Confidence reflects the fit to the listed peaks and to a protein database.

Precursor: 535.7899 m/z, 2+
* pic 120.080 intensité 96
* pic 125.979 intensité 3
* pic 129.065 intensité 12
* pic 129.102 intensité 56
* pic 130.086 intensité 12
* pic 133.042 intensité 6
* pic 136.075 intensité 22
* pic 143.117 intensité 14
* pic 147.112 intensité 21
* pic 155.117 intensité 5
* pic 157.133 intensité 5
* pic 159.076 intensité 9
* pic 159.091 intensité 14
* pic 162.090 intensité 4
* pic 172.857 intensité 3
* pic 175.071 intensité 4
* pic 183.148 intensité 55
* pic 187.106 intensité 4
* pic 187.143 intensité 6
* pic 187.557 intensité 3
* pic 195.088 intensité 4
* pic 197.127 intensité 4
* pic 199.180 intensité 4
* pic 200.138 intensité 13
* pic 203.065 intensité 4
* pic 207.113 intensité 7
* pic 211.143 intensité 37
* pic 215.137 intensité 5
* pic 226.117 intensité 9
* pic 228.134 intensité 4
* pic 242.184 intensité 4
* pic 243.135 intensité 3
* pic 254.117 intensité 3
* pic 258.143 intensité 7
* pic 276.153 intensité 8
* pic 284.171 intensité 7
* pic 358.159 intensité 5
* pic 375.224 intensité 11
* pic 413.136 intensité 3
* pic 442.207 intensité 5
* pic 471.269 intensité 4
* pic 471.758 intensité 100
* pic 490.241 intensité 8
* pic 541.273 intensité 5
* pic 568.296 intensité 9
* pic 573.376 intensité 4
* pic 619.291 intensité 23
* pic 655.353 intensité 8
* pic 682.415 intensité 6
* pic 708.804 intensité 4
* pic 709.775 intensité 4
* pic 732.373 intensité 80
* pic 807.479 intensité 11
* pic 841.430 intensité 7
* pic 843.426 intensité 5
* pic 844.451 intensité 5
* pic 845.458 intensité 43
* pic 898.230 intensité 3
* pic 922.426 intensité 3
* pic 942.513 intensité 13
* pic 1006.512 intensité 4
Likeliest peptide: GAPLIEDVEK, 99%
Modified residues: none; Molecular formula: C47H79N11O17; Error: -0.3 ppm; Measured neutral mass: 1069.565 Da; Residues whose order the peaks leave open: G1-A2, E6-D7
Interpreted peaks: 129.065 b2+, 129.102 y1-H2O+, 130.086 y1-NH3+, 147.112 y1+, 183.148 int PL-CO, 211.143 int PL, 226.117 b3+, 258.143 y2-H2O+, 276.153 y2+, 358.159 int IED, 375.224 y3+, 471.758 y8++, 568.296 int PLIED, 619.291 y5+, 732.373 y6+, 845.458 y7+, 942.513 y8+

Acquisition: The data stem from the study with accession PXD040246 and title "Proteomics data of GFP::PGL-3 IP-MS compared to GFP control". The origin of the sample is Caenorhabditis elegans. Sample details: material: embryos; treatment: heat stress (26 °C); extract: GFP-Trap immunoprecipitation. enzyme=trypsin. Instrument used: Orbitrap Exploris 480. Fragmentation used: HCD.